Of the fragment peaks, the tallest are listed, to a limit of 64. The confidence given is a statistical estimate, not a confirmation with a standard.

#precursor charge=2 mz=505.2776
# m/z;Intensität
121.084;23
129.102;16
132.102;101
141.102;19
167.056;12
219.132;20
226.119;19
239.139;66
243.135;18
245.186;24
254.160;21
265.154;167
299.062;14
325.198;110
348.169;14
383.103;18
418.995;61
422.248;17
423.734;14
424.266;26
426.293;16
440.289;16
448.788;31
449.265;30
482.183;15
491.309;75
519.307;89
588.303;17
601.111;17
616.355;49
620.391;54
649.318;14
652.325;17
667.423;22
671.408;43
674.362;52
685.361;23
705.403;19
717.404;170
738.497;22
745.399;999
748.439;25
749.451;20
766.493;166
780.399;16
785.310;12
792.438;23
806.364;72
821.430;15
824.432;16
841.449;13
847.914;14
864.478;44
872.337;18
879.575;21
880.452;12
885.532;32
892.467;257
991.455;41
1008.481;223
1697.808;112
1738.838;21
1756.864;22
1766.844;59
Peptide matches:
- APRPPPEFV (prob. 99%)
Mods: none; Elemental formula: C48H72N12O12; Calculated mass: 1008.5393 Da; Intensity explained: 56%; Source protein: PRKR-interacting protein 1 (PRKRIP1, Q9H875); Location: 56-64; Protein's organism: Homo sapiens; Neutral mass: 1008.541 Da; Stretches of unproven order: A1-P2
Fragment ions: 141.102 a2, 254.160 int(PR), 265.154 y2, 325.198 b3, 422.248 b4, 491.309 a5, 519.307 b5, 588.303 y5, 616.355 b6, 674.362 int(PRPPPE), 685.361 y6, 717.404 a7, 745.399 b7, 824.432 y7-NH3, 841.449 y7, 864.478 a8, 892.467 b8

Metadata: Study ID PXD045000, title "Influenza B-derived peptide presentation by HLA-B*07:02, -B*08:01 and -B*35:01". Species sampled: Homo sapiens. The peptides were analyzed without enzymatic digestion. Instrument for these spectra: Q Exactive.